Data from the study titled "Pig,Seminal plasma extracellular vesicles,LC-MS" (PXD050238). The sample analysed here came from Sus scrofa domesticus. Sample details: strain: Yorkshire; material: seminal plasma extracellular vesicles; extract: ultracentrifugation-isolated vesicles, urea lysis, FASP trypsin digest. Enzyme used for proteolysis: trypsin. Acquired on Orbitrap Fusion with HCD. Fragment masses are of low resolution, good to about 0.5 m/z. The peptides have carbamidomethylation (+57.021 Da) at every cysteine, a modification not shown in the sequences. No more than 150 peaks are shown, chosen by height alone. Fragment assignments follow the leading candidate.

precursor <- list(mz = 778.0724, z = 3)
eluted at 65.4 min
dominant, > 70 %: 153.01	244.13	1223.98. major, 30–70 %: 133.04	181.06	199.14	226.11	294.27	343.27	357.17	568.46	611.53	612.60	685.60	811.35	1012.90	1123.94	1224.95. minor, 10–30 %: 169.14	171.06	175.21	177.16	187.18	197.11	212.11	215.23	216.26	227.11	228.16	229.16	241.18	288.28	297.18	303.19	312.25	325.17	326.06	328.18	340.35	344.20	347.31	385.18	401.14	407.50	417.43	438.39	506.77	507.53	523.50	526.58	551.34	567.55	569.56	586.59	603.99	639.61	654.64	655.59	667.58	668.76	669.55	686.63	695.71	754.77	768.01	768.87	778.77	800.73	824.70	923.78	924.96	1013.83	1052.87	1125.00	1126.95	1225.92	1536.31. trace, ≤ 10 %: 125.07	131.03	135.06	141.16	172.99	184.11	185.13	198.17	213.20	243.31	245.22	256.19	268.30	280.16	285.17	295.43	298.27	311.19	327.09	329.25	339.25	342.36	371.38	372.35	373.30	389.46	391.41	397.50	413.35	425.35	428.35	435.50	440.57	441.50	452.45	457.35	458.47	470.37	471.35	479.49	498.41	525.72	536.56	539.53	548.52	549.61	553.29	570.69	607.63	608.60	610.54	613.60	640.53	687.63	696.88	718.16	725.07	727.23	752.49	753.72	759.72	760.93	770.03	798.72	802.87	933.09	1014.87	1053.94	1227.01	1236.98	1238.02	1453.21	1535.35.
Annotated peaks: y1 175.21, b2 244.13, y2 288.28, b3 343.27, y7²⁺ 458.47, y4 548.52, b5-H2O 568.46, b5 586.59, y10²⁺ 612.60, y5-H2O or b6-H2O 667.58, y5 or b6 685.60, y13²⁺ 768.01, b7 798.72, y6 800.73, y14²⁺ or b15²⁺ 824.70, y8 1012.90, y8+i 1013.83, y9 1126.95, y10 1223.98, y10+i 1224.95
Possible peptides:
  ENVQDVLPTLPNPDDHFLLR - 0.99
Chemical formula: C104H162N28O33
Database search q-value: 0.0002
Organism: Sus scrofa